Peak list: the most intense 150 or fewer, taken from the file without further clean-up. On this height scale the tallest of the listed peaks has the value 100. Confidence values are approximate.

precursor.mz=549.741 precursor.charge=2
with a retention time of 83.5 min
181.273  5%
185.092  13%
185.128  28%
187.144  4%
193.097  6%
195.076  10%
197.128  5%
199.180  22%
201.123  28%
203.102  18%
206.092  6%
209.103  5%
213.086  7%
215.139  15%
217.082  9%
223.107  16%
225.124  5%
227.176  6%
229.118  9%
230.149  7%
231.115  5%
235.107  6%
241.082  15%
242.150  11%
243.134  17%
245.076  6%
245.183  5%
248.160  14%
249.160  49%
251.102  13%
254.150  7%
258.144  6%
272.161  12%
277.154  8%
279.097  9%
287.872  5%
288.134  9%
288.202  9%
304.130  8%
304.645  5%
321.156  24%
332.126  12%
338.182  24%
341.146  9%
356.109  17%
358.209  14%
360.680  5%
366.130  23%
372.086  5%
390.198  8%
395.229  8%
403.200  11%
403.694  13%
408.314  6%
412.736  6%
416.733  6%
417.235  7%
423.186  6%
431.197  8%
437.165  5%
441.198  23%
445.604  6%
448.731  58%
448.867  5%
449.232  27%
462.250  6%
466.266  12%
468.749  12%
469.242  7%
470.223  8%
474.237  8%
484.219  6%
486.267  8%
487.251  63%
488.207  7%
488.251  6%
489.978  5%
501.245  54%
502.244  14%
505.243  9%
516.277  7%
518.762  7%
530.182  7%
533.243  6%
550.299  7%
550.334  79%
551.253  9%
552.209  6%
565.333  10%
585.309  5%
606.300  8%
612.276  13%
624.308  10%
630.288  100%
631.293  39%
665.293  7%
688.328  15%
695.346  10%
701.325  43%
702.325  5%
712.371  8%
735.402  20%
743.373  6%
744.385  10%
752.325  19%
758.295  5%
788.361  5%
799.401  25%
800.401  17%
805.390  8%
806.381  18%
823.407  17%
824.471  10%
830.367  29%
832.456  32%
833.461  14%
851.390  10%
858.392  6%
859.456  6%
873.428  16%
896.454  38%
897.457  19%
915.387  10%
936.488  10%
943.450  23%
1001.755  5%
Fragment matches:
213.086  a2
241.082  b2
321.156  y2-NH3
338.182  y2
356.109  b3
484.219  y3-NH3
501.245  y3
502.244  y3 isotope
612.276  y4-H2O
630.288  y4
631.293  y4 isotope
743.373  y5
858.392  y6
Suggested sequence: [Gln->pyro-Glu]-QEDIEYYR (high, 99%)
Modifications: cyclisation to pyroglutamate on the N-terminus; Calculated monoisotopic mass: 1097.4666 Da; Share of listed intensity explained: 18%; Bonds covered: 5 of 7
Apparently also in the isolation window: TTPSM[Oxidation]VAFTK (2+), giving b2 203.102, y2 248.160, y3 395.229, y4 466.266, y5 565.333, y6 712.371, y7 799.401, y8 896.454

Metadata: Derived from Chlorobaculum tepidum TLS. Experimental condition: material: whole cell lysate; time: 20 hours post incubation. The proteins had been digested by trypsin. Fragmentation was carried out by HCD.